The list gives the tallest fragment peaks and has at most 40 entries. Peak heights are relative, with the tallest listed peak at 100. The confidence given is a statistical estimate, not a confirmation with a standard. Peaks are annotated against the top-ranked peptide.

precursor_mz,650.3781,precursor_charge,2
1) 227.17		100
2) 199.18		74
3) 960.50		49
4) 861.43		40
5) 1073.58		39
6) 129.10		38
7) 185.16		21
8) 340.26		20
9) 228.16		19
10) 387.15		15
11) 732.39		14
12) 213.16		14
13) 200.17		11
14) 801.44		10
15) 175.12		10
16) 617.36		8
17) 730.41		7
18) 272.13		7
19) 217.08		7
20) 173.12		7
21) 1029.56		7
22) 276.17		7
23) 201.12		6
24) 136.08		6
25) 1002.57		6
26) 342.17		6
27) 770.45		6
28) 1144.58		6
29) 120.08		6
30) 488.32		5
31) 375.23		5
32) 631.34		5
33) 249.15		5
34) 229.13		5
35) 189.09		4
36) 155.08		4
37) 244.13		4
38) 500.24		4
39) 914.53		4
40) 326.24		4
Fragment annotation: b2 at 227.17 | a2 at 199.18 | y8 at 960.50 | y9 at 1073.58 | b3 at 340.26 | y1 at 175.12 | int(ST) at 189.09
Sequence: LILASTSPWRR, very likely, 90%
Mods: none; Chemical formula: C59H98N18O15; Monoisotopic mass: 1298.7459 Da; Mass error: -3.3 ppm; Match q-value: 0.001; Protein's organism: Escherichia coli; Observed mass: 1298.742 Da; Residues the ladder does not order: A4-R10

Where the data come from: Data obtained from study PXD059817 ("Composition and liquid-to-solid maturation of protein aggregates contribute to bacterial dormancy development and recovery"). Sample species: Escherichia coli. Peptides were generated by digestion with trypsin. Data were collected on Q Exactive HF.